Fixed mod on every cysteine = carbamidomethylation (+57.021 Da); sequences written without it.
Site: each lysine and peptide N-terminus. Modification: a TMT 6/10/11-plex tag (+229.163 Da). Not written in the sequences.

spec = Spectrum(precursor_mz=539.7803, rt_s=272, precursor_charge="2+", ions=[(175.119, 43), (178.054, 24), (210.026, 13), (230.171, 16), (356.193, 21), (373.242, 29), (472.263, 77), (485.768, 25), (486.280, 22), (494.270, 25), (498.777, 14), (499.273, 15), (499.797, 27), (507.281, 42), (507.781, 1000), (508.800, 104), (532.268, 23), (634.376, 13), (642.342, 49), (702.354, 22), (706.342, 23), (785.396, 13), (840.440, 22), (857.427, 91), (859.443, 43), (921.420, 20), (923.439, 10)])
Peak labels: {"175.119": "y1 +R", "702.354": "y6", "706.342": "b4", "356.193": "y3-NH3", "642.342": "b4-CH4SO", "785.396": "b5-H2O", "840.440": "b6-CH4SO", "507.781": "precursor-CH4SO 2+", "230.171": "tag ion"}
Possible sequences:
  M(ox)NTNPTR - probable
Monoisotopic mass: 1077.5440 Da
Error: +1.9 ppm
Share of listed intensity explained: 66%
Order not fixed by the main ion series: N2-N4, P5-T6

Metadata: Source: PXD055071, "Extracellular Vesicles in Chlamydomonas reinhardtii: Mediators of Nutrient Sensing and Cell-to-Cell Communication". Biological source: Chlamydomonas reinhardtii. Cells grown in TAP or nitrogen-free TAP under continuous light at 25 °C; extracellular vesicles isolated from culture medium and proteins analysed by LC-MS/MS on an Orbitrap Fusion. Peptides were produced with trypsin as the protease. Peptides were fragmented with HCD and the spectra were recorded on Orbitrap Fusion.